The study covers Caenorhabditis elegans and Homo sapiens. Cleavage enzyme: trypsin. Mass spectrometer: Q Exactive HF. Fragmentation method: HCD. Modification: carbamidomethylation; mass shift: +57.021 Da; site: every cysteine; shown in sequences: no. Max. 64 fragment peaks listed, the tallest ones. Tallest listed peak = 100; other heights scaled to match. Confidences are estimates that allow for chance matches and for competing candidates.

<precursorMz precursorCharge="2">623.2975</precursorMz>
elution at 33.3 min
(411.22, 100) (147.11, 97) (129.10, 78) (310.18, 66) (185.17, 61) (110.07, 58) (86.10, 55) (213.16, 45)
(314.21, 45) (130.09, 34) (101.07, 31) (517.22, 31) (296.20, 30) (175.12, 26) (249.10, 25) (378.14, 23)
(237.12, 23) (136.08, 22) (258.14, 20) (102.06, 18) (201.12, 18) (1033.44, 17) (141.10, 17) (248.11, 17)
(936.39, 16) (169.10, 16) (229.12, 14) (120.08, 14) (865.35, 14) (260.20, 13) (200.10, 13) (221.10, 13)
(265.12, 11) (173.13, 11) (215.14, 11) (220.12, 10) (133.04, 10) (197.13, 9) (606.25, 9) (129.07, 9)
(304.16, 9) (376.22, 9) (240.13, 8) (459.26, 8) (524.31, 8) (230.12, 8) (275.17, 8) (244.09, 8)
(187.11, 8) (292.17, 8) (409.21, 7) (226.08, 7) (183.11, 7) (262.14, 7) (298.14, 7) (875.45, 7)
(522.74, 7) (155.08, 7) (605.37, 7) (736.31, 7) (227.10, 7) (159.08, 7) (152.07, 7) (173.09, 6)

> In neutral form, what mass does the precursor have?
The m/z less the proton mass (1.00728), all multiplied by 2, is 1244.580 Da.

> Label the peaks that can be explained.
imm. L/I = 86.10; imm. E = 102.06; y1-H2O = 129.10; y1-NH3 = 130.09; y1 = 147.11; a2 = 185.17; b2 = 213.16; y2-H2O = 258.14; internal PAE = 298.14; internal IPAE = 411.22; y9^2 = 517.22; y6 = 736.31; y7 = 865.35; y8 = 936.39; y9 = 1033.44

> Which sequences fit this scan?
VIPAEDTDEEK (0.99)

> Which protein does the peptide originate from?
Ubiquitin carboxyl-terminal hydrolase 39 (usp-39, O44787, Caenorhabditis elegans), residues 390 to 400.